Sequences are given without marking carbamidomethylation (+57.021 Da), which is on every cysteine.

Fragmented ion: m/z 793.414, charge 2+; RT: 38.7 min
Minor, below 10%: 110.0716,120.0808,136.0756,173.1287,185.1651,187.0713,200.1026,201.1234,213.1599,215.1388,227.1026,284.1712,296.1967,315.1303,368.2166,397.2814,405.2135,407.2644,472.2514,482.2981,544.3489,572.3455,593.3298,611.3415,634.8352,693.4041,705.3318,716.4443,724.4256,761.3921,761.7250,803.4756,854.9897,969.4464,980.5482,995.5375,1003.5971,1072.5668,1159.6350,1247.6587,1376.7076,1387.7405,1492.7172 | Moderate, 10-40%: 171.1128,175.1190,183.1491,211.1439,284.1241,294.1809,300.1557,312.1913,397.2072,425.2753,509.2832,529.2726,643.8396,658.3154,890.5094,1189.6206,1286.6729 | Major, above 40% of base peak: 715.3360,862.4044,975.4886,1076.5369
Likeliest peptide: LGEPITLFGEGPAER (confidence 99%)
Modifications: none
Monoisotopic mass: 1584.8148 Da
Share of listed intensity explained: 76%
Bonds covered: 11 of 14
Precursor neutral mass: 1584.813 Da
Order not fixed by the main ion series: L1-G2, P12-E14
Peak labels: 175.1190 y1, 472.2514 y4, 529.2726 y5, 658.3154 y6, 715.3360 y7, 862.4044 y8, 975.4886 y9, 1076.5369 y10, 1189.6206 y11, 1286.6729 y12, 643.8396 y12++, 171.1128 b2, 300.1557 b3, 397.2072 b4, 611.3415 b6, 724.4256 b7, 634.8352 y12-H2O++, 593.3298 b6-H2O, 183.1491 internal PI-CO, 187.0713 internal GE, 211.1439 internal PI, 215.1388 internal IT, 227.1026 internal EP, 284.1241 internal GEP, 294.1809 internal PIT-H2O, 312.1913 internal PIT, 425.2753 internal PITL, 572.3455 internal PITLF, 120.0808 F immonium

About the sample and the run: Sample organism: Homo sapiens. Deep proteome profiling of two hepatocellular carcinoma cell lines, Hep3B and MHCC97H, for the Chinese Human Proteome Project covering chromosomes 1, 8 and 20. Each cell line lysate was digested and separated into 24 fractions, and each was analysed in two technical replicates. The sample: run type: fraction series; strain: Hep3B; material: cells; health: hepatocellular carcinoma; method: Q Exactive, data-dependent LC-MS/MS; fraction: fraction 6. Tandem mass spectra were obtained by HCD.